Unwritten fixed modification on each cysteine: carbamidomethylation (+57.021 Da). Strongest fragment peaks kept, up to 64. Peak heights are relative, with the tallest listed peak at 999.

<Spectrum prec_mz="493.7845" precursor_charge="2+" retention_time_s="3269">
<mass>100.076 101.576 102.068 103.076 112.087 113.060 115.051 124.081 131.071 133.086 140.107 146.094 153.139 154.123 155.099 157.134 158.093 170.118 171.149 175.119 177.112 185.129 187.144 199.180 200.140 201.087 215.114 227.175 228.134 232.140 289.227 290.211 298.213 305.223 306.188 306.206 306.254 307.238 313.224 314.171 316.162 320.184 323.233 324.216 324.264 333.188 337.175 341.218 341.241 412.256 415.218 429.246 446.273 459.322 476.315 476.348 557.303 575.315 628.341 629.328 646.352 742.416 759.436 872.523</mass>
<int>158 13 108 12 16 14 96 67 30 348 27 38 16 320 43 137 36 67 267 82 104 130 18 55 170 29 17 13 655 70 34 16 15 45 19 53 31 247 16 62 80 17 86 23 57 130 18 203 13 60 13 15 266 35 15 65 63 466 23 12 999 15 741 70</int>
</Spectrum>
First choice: [Carbamyl]-AILAELTGR
Match confidence: 90%
Monoisotopic mass: 985.5556 Da
Precursor error: -1.2 ppm
Intensity explained: 66%
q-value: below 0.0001
Source protein: Pyruvate dehydrogenase E1 component subunit alpha, somatic form, mitochondrial (Pdha1, P35486)
Organism: Mus musculus
Measured neutral mass: 985.554 Da
Interpreted peaks: imm(R-NH3) 112.087, b(1) 115.051, int(LA-CO) 157.134, y(1)-NH3 158.093, y(1) 175.119, int(LA) 185.129, int(IL-CO) 199.180, a(2) 200.140, int(AE) 201.087, y(2)-NH3 215.114, int(IL) 227.175, b(2) 228.134, y(2) 232.140, int(ILA) 298.213, a(3) 313.224, int(LAE) 314.171, y(3)-NH3 316.162, y(3) 333.188, b(3) 341.218, b(4) 412.256, int(AELT) 415.218, y(4)-NH3 429.246, y(4) 446.273, y(5)-H2O 557.303, y(5) 575.315, y(6)-H2O 628.341, y(6)-NH3 629.328, y(6) 646.352, y(7)-NH3 742.416, y(7) 759.436, y(8) 872.523

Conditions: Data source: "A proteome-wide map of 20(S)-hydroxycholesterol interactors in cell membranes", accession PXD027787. The sample material stems from Mus musculus. Conditions of this sample: strain: NIH3T3; material: cell lysate; extract: biotinylated 20(S)-hydroxycholesterol probe pulldown. Digestion enzyme: trypsin. Dissociation method: HCD.